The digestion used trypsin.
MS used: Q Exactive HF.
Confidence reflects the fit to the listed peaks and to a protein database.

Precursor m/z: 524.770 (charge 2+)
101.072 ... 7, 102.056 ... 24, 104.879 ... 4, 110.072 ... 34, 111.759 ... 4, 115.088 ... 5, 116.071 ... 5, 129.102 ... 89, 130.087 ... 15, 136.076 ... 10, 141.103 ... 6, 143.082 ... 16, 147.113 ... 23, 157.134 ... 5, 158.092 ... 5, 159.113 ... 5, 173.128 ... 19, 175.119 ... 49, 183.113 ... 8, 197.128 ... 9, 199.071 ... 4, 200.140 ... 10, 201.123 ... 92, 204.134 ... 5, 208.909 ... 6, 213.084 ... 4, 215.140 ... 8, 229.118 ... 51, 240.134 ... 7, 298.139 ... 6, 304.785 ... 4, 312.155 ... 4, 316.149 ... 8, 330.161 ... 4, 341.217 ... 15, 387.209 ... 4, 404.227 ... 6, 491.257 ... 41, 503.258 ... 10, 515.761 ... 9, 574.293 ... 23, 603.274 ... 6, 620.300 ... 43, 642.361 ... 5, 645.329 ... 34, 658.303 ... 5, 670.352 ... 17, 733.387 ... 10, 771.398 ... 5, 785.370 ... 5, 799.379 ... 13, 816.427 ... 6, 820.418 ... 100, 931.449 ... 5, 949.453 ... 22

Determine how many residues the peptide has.
Residue count: 9.

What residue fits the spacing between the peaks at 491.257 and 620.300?
A difference of 129.043 is observed; it matches glutamate (E), residue mass 129.043.

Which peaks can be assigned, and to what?
175.12 -> y1 | 404.23 -> y3 | 491.26 -> y4 | 620.30 -> y5 | 733.39 -> y6 | 820.42 -> y7 | 949.45 -> y8 | 229.12 -> b2 | 316.15 -> b3 | 158.09 -> y1-NH3 | 603.27 -> y5-NH3 | 931.45 -> y8-H2O | 298.14 -> b3-H2O | 201.12 -> a2 | 515.76 -> prec-H2O(2+) | 101.07 -> immonium Q | 102.06 -> immonium E

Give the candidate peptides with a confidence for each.
VESLESQTR
Chance of being right: 99%
Other candidates: none

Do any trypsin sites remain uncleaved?
The peptide contains none.

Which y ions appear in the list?
y1, y3, y4, y5, y6, y7 and y8.

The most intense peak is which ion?
That peak, m/z 820.418, is y7: the last 7 residues (SLESQTR), charge 1+.